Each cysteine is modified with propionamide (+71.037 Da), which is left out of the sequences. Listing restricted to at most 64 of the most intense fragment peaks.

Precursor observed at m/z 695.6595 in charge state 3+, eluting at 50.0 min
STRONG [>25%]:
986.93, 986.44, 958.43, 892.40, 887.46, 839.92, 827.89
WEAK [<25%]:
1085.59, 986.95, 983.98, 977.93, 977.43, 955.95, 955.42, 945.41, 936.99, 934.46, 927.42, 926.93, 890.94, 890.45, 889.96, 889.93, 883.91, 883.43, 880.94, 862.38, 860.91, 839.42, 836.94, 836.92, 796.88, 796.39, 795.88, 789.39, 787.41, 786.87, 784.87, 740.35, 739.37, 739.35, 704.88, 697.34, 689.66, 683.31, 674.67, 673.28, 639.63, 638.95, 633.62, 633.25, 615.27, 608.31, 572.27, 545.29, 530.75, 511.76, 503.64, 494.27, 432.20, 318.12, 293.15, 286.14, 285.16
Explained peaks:
y4: 494.27
y5: 608.31
y12^2: 697.34
y14^2: 827.89
y15^2: 892.40
y16^3: 638.95
y17^2: 986.44
b8: 862.38
b11^2: 615.27
y14-64^2: 795.88
y17-18^2: 977.43
y17-17^2: 977.93
prec-18^3: 689.66
y14-64^2 13C: 796.39
Plausible peptides:
  LGMESCGIHETTFNSIM[+15.9949]K [0.85]
Mods: oxidation on M17; Formula: C87H141N23O30S3; Precursor error: +9.1 ppm; Intensity explained: 33%; Neutral mass: 2083.957 Da; Termini: one end was not made by the enzyme

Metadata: Taxon: Homo sapiens. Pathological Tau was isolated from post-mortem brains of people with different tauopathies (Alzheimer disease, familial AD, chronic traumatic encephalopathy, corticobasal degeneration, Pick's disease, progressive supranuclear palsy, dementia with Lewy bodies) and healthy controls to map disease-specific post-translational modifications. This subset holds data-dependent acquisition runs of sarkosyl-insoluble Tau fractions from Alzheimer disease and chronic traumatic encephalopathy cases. Sample details: material: cerebral cortex; clinical group: Alzheimer disease; extract: sarkosyl-insoluble fraction. Digestion of the proteins employed trypsin. Acquired on timsTOF Pro.